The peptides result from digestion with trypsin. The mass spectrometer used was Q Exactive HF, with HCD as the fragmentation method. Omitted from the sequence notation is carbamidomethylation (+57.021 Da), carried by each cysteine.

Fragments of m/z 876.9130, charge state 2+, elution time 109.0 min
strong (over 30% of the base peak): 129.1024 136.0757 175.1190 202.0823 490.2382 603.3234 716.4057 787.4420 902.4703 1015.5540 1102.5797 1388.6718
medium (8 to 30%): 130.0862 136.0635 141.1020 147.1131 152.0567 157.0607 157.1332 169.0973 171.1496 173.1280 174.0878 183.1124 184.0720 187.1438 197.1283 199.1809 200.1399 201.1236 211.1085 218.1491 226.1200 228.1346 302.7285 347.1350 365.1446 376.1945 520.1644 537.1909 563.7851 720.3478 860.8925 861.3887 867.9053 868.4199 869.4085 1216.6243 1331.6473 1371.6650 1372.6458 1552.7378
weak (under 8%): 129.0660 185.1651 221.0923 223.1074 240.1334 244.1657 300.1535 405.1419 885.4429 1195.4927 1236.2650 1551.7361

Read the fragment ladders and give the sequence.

A precursor at m/z 876.9130 with charge 2+ means a neutral mass of 1751.811 Da.

y ladder, starting at 19.018 for water plus a proton, read from the C-terminus:
y1 175.1190: +156.1012 = R
y? 376.1945: +201.0755 = a gap that could be N + S
y? 490.2382: +114.0437 = N
y? 603.3234: +113.0852 = L/I
y? 716.4057: +113.0823 = L/I
y? 787.4420: +71.0363 = A
y? 902.4703: +115.0283 = D
y? 1015.5540: +113.0837 = L/I
y? 1102.5797: +87.0257 = S
y? 1216.6243: +114.0446 = N
y? 1331.6473: +115.0230 = D
y? 1388.6718: +57.0245 = G
y? 1551.7361: +163.0643 = Y
Spacing between the final y ion and MH+: 201.08 = a gap that could be N + S

The b series goes from the N-terminus, and its starting value is a proton (1.007):
b2 202.0823: +201.0750 = a gap that could be N + S
b3 365.1446: +163.0623 = Y
b5 537.1909: +172.0463 = a gap that could be D + G

From these steps alone: <gap 201.0750>YGDNSLDALLN<gap 201.0755>R. Read L as L or I.

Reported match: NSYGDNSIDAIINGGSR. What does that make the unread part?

- NS: calculated 201.075, observed 201.0750
- GGS: calculated 201.075, observed 201.0755
The whole peptide comes to 1751.807 Da, against 1751.811 measured.

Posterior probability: 0.99
Marked peaks:
- 136.0757: Y immonium
- 902.4703: y9
- 603.3234: y6
- 787.4420: y8
- 490.2382: y5
- 1388.6718: y14
- 202.0823: b2
- 716.4057: y7
- 1015.5540: y10
- 175.1190: y1
- 1102.5797: y11
- 1216.6243: y12
- 174.0878: a2
- 376.1945: y4
- 365.1446: b3
- 347.1350: b3-18
- 201.1236: int. SI
- 184.0720: b2-18
- 1331.6473: y13
- 228.1346: int. IN
- 200.1399: int. IN-28
- 1371.6650: y14-17
- 537.1909: b5
- 867.9053: precursor-18^2
- 520.1644: b5-17
- 1552.7378: y15 isotope
- 183.1124: int. SI-18
- 173.1280: int. SI-28
- 405.1419: b4-17
- 885.4429: y9-17
- 1551.7361: y15
- 221.0923: int. YG
- 300.1535: int. IDA